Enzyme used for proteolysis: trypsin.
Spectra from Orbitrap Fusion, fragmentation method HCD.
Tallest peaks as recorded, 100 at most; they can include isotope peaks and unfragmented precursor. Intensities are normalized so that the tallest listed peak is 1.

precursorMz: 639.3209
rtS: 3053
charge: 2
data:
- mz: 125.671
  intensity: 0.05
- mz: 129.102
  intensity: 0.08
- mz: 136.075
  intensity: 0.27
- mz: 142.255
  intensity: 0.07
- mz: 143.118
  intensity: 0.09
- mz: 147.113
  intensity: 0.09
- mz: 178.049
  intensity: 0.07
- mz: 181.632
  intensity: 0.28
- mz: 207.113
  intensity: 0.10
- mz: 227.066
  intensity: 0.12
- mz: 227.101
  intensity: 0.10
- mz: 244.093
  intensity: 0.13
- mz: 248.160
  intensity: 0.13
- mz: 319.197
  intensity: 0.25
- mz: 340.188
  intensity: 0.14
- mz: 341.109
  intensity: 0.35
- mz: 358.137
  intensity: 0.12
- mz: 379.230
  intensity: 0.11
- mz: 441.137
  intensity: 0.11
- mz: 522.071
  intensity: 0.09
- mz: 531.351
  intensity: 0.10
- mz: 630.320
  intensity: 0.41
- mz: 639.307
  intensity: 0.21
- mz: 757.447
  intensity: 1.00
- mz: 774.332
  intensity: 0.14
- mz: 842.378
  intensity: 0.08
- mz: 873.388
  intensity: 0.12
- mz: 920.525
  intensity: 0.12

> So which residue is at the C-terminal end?
Lysine, symbol K.

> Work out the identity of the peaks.
147.113  y1
248.160  y2
319.197  y3
531.351  y5
757.447  y7
379.230  y7++
920.525  y8
244.093  b2
358.137  b3
129.102  y1-H2O
227.066  b2-NH3
341.109  b3-NH3
842.378  b7-H2O
630.320  p-H2O++
227.101  int. PE
340.188  int. PEL
136.075  immonium Y

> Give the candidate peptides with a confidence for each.
QDNYPELVATK (0.99)

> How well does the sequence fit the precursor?
The calculated m/z equals 639.3222; accordingly, the error equals -2.1 ppm.

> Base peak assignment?
At m/z 757.447: y7, corresponding to the last 7 residues (PELVATK), charge 1+.